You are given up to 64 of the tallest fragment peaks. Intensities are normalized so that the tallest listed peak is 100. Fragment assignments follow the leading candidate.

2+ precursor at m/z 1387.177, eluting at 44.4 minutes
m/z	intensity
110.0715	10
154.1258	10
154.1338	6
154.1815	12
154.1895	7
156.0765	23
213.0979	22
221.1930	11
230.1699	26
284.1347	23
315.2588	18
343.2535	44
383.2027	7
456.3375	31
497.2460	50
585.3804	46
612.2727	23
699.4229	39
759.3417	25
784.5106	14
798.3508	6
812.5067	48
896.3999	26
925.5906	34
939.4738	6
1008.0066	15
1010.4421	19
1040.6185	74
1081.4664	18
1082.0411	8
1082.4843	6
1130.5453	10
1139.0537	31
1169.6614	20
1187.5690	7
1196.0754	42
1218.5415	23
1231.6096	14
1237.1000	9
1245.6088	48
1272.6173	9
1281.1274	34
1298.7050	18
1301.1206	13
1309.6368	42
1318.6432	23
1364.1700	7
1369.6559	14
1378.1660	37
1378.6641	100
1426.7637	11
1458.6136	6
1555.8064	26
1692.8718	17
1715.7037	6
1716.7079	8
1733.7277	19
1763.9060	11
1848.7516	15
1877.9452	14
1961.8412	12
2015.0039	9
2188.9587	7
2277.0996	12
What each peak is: y1 (156.08), y2 (213.10), y3 (284.13), y4 (383.20), y5 (497.25), y6 (612.27), y7 (759.34), y8 (896.40), y9 (1010.44), y11 (1218.54), y15 (1733.73), y16 (1848.75), y17 (1961.84), y19 (2188.96), b1 (343.25), b2 (456.34), b3 (585.38), b4 (699.42), b5 (812.51), b6 (925.59), b7 (1040.62), b8 (1169.66), b9 (1298.71), b10 (1426.76), b11 (1555.81), b12 (1692.87), b13 (1763.91), b14 (1877.95), b14++ (939.47), b15 (2015.00), b15++ (1008.01), b17 (2277.10), b17++ (1139.05), b18++ (1196.08), b19++ (1245.61), b20++ (1281.13), b21++ (1309.64), y13-NH3 (1458.61), y15-H2O (1715.70), y15-NH3 (1716.71), b17-NH3++ (1130.55), b18-NH3++ (1187.57), b19-NH3++ (1237.10), b20-NH3++ (1272.62), b21-NH3++ (1301.12), a1 (315.26), a5 (784.51), p-H2O++ (1378.17), p-NH3++ (1378.66), immonium H (110.07), tag ion (230.17)
Top candidate: [TMT6plex]-LLENIIDEEQEHANHFDNVAGH
Match probability: 0.99
Alternatives: none found
Mods: a TMT 6/10/11-plex tag on the N-terminus
Molecular formula: C117[13C]4H182N33[15N]O41
Theoretical neutral mass: 2772.3306 Da
Bonds covered: 21 of 21
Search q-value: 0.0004
Species: Oceanidesulfovibrio marinus
Neutral mass: 2772.339 Da
Residues the ladder does not order: none

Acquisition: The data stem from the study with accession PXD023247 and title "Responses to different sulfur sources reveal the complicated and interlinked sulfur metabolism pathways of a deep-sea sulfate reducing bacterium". Species: Oceanidesulfovibrio marinus. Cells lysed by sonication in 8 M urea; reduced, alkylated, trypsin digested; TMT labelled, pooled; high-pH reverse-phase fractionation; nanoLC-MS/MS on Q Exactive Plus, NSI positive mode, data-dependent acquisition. The proteins were cleaved with trypsin. MS/MS on Q Exactive Plus, fragmentation by HCD.